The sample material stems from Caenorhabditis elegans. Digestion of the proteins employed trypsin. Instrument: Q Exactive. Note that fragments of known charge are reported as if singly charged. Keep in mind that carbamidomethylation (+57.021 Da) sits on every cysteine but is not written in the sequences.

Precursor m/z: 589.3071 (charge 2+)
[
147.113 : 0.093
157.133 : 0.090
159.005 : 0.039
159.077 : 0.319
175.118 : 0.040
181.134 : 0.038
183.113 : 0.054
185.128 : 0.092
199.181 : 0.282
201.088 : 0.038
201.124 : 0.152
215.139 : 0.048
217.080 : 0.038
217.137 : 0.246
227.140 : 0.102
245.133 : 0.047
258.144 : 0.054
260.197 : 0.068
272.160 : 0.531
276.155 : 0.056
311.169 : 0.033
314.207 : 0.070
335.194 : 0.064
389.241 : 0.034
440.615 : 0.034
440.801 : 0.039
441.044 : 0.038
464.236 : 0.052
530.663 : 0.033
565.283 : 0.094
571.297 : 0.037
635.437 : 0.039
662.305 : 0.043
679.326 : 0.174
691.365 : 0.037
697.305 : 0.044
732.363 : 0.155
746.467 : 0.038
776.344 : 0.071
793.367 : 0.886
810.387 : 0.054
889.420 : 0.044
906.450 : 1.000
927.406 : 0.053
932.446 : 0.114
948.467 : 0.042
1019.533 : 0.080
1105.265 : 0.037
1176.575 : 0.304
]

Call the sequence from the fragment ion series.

The neutral mass is 1176.600 Da for the 2+ precursor at m/z 589.3071.

y ions: C-terminus first, starting mass water plus a proton (19.018):
y1 147.113: +128.095 = K
y3 335.194: +188.081 = a gap that may be G + M, or S + T (this step gives no order)
y4 464.236: +129.042 = E
y5 565.283: +101.047 = T
y6 679.326: +114.043 = N
y7 793.367: +114.041 = N
y8 906.450: +113.083 = L/I
y9 1019.533: +113.083 = L/I
Last y -> MH+ (whole peptide): 158.07 = a gap that may be A + S, or G + T (this step gives no order)

b ions: N-terminus first, starting mass one proton (1.007):
b2 159.077: +158.070 = a gap that may be A + S, or G + T (this step gives no order)
b3 272.160: +113.083 = L/I

These steps get as far as [158.070]LLNNTE[188.081]K, leaving the gaps open. L is written for L/I.

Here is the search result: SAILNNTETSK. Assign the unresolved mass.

Gap 158.070 -> SA (158.069)
Gap 188.081 -> TS (188.080)
Total: 1176.599 Da calculated, 1176.600 Da from the precursor.

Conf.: firm, 99%
What each peak is: 147.113 -> y1 | 157.133 -> internal AI-CO | 159.077 -> b2 | 185.128 -> internal AI | 272.160 -> b3 | 335.194 -> y3 | 464.236 -> y4 | 565.283 -> y5 | 662.305 -> y6-NH3 | 679.326 -> y6 | 776.344 -> y7-NH3 | 793.367 -> y7 | 889.420 -> y8-NH3 | 906.450 -> y8 | 1019.533 -> y9